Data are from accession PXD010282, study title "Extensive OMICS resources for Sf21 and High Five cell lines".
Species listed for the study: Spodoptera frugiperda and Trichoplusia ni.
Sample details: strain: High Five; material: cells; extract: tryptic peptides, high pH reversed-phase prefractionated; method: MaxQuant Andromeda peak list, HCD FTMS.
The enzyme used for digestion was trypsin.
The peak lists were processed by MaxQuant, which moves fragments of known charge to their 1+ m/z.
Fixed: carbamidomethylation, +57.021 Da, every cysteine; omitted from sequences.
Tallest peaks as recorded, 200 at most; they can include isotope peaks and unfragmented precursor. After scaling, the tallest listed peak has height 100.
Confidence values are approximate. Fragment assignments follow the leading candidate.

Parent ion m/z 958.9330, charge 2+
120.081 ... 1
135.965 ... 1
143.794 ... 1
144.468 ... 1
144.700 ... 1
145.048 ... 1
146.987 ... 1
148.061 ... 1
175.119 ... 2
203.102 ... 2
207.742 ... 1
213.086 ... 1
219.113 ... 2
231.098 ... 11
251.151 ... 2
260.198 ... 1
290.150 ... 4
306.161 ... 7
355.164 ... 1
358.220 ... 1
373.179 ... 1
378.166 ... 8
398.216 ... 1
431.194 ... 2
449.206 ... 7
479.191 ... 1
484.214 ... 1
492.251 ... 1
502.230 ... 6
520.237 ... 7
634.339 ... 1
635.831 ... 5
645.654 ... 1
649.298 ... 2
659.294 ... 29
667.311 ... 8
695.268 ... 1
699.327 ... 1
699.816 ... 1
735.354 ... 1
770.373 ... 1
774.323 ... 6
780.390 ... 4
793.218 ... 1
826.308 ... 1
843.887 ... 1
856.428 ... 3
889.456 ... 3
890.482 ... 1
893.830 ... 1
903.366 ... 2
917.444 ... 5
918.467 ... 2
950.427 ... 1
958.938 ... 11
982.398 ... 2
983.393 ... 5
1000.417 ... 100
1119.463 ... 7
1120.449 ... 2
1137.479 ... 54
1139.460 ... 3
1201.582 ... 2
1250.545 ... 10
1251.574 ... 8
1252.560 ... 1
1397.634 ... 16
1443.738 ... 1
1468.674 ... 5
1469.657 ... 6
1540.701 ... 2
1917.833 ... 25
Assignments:
ion	m/z
immonium F	120.081
y1	175.119
a2	203.102
b2-H2O	213.086
internal FA	219.113
b2	231.098
internal LH	251.151
internal FAA	290.150
y2	306.161
b3	378.166
internal FLH	398.216
b4-H2O	431.194
b4	449.206
internal HPED	479.191
b5-H2O	502.230
b5	520.237
b6-H2O	649.298
y5	659.294
b6	667.311
internal PEDHSE	695.268
y11^2	699.327
y6	774.323
b7	780.390
y14^2	843.887
a8	889.456
y7	903.366
b8	917.444
precursor-NH3^2	950.427
precursor^2	958.938
y8-H2O	982.398
y8-NH3	983.393
y8	1000.417
y9-H2O	1119.463
y9-NH3	1120.449
y9	1137.479
y10	1250.545
y11	1397.634
y12	1468.674
Proposed peptide: TEFAAFLHPEDHSEMR
Reliability: almost certain
Formula: C84H121N23O27S | Mass error: -0.4 ppm | Cleavages seen: 12 of 15 | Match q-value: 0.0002 | Measured neutral mass: 1915.851 Da | Order taken from the database: T1-E2, H12-E14